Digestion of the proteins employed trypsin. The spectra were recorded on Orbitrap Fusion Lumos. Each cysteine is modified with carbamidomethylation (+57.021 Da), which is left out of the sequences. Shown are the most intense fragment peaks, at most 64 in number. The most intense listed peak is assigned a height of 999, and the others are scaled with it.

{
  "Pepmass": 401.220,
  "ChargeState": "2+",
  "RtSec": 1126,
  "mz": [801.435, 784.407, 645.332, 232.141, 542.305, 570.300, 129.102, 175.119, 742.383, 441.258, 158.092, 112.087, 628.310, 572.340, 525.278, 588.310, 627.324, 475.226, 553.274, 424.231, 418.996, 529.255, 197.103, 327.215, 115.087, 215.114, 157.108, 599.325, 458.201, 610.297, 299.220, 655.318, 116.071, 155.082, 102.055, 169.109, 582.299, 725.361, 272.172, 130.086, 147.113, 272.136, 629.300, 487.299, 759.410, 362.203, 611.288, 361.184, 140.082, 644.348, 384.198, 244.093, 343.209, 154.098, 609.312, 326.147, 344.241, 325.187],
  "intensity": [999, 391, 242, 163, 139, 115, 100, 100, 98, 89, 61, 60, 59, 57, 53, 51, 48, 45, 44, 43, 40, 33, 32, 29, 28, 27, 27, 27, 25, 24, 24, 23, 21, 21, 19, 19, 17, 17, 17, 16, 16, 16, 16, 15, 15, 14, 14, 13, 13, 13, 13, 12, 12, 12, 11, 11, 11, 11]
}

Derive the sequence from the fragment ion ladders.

With m/z 401.220 and charge 2+, the precursor has a neutral mass of 800.425 Da.

y ions in order from the C-terminus, measured from water plus a proton (19.018):
y1 175.119: +156.101 = R
y2 232.141: +57.022 = G
y3 361.184: +129.043 = E
y4 475.226: +114.042 = N
y5 588.310: +113.084 = L/I
y6 645.332: +57.022 = G
Delta (MH+ - last y): 156.10 = R

b ions, from the N-terminus, starting at a proton (1.007):
b? 327.215: +326.208 = a gap of unknown composition
b? 441.258: +114.043 = N
b? 570.300: +129.042 = E
b? 627.324: +57.024 = G
Remainder from the last b ion to MH+ minus water: 156.10 = R

Match = RGINEGR, mass (calc.) = 800.425 Da. Caveat: nothing in these steps tells L from I.

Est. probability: 99%
Annotated peaks:
  102.055 immonium E
  112.087 immonium R-NH3
  157.108 y1-H2O
  158.092 y1-NH3
  175.119 y1
  197.103 b2-NH3
  215.114 y2-NH3
  232.141 y2
  299.220 a3
  327.215 b3
  361.184 y3
  424.231 b4-NH3
  441.258 b4
  458.201 y4-NH3
  475.226 y4
  542.305 a5
  553.274 b5-NH3
  570.300 b5
  588.310 y5
  599.325 a6
  609.312 b6-H2O
  610.297 b6-NH3
  627.324 b6
  628.310 y6-NH3
  645.332 y6
  801.435 p